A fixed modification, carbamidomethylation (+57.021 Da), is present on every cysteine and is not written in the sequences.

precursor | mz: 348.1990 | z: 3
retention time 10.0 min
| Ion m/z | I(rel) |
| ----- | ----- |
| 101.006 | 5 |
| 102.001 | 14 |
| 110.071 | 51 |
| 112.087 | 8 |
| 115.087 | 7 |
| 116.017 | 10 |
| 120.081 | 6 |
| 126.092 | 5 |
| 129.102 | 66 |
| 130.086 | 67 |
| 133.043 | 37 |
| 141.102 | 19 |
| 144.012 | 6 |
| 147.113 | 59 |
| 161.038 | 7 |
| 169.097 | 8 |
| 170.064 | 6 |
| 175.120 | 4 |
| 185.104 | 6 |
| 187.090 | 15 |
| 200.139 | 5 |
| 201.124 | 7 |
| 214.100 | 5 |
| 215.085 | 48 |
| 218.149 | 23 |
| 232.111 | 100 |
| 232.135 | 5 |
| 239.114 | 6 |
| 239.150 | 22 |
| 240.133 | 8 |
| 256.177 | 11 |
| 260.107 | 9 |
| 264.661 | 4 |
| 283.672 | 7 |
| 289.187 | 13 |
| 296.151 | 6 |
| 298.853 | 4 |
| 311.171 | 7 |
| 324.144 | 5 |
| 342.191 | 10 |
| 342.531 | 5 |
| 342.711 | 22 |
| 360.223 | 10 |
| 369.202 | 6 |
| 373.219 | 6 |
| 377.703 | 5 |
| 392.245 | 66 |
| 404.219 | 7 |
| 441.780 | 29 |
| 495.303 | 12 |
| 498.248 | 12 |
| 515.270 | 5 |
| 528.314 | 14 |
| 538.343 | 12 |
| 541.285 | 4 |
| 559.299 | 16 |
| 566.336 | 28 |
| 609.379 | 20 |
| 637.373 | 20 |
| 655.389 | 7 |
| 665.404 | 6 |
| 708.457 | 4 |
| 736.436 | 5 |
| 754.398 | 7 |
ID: CVVRPAAAAK
Reliability: 99%
Close rivals: -
Modifications: only the fixed ones
Calculated monoisotopic mass: 1041.5753 Da
Intensity explained: 60%
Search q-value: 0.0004
Taxon: Salmo salar
Precursor neutral mass: 1041.575 Da
Assignments: 232.111 a2, 130.086 y1-NH3, 392.245 y8++, 129.102 y1-H2O, 147.113 y1, 133.043 a1, 441.780 y9++, 218.149 y2, 342.711 y7++, 141.102 int. PA-CO, 528.314 y6, 289.187 y3, 498.248 b4-NH3, 256.177 int. VR, 360.223 y4, 260.107 b2, 240.133 int. PAA, 169.097 int. PA, 112.087 imm(R-NH3), 311.171 int. PAAA, 201.124 y2-NH3, 754.398 b7, 404.219 b8-H2O++, 200.139 y2-H2O, 377.703 b7++, 264.661 y6++

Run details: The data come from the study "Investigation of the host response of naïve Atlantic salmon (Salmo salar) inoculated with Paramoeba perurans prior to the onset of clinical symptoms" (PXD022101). This one is from Salmo salar. The sample: material: blood serum. Digested with trypsin. Spectra were recorded on Q Exactive using HCD fragmentation.